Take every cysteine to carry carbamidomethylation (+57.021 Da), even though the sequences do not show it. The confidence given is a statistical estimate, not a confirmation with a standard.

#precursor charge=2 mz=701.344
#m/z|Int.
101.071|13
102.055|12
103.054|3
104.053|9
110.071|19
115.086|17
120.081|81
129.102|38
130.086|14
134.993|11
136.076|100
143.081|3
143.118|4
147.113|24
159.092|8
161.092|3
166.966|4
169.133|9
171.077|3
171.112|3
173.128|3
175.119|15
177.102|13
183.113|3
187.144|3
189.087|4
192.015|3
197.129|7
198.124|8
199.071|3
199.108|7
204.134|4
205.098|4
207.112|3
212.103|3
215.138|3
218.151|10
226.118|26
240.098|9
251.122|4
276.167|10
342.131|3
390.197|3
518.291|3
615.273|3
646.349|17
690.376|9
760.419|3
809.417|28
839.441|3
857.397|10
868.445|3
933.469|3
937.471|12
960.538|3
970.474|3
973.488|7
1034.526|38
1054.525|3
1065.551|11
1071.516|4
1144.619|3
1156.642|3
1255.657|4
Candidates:
1) GFYPQYGALETR, probability 99%
Intensity explained: 54% | Source protein: KN motif and ankyrin repeat domain-containing protein 2 (KANK2, Q63ZY3) | Residues: 106-117 | Protein's organism: Homo sapiens | Precursor neutral mass: 1400.673 Da | Order taken from the database: G1-F2, G7-A8, L9-E10
Ion assignments: 175.119 y1 | 276.167 y2 | 518.291 y4 | 646.349 y6 | 809.417 y7 | 937.471 y8 | 1034.526 y9 | 205.098 b2 | 177.102 a2 | 198.124 internal PQ-CO | 226.118 internal PQ | 101.071 imm Q | 102.055 imm E | 120.081 imm F | 136.076 imm Y

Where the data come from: Species sampled: Homo sapiens. Conditions of this sample: material: left anterior descending coronary artery, proximal segment. The proteins had been digested by trypsin. Instrument = Q Exactive HF; fragmentation = HCD.